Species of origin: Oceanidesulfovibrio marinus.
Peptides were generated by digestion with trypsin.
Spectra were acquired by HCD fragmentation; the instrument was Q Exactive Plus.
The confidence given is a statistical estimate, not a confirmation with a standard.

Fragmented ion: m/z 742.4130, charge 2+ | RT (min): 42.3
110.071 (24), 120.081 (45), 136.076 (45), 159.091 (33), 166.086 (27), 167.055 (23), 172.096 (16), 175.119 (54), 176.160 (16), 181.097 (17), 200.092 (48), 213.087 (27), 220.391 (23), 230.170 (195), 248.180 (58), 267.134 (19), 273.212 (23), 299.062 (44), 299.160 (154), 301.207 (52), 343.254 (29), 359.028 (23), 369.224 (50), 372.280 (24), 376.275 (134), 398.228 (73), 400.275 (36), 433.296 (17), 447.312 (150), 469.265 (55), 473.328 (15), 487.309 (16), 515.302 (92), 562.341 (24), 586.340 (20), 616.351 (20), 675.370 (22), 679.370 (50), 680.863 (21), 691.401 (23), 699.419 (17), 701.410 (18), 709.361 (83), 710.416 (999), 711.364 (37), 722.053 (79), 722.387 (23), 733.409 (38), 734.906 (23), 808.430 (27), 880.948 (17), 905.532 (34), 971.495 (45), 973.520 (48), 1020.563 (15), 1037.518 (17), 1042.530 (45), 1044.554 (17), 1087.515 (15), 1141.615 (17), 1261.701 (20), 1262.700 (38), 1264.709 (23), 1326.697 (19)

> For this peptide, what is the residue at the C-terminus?
K (lysine).

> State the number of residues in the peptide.
Residues: 9.

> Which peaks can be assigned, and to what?
376.28	y(1)
447.31	y(2)
562.34	y(3)
301.21	b(1)
400.28	b(2)
515.30	b(3)
1037.52	b(7)
905.53	y(6)-CH4SO
973.52	b(7)-CH4SO
1044.55	b(8)-CH4SO
273.21	a(1)
372.28	a(2)
487.31	a(3)
710.42	parent-CH4SO^2
733.41	parent-H2O^2
120.08	F immonium
230.17	cleaved tag

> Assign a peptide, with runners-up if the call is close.
[TMT6plex]-AVDM[Oxidation]FLDAK[TMT6plex] (confidence 0.99)

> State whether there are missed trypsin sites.
It has none.

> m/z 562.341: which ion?
That's y(3) at m/z 562.341, in other words the last 3 residues (DAK), charge 1+.

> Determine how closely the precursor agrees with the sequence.
Theory gives m/z 742.4152; the error is then -2.9 ppm.

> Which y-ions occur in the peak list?
y1, y2 and y3.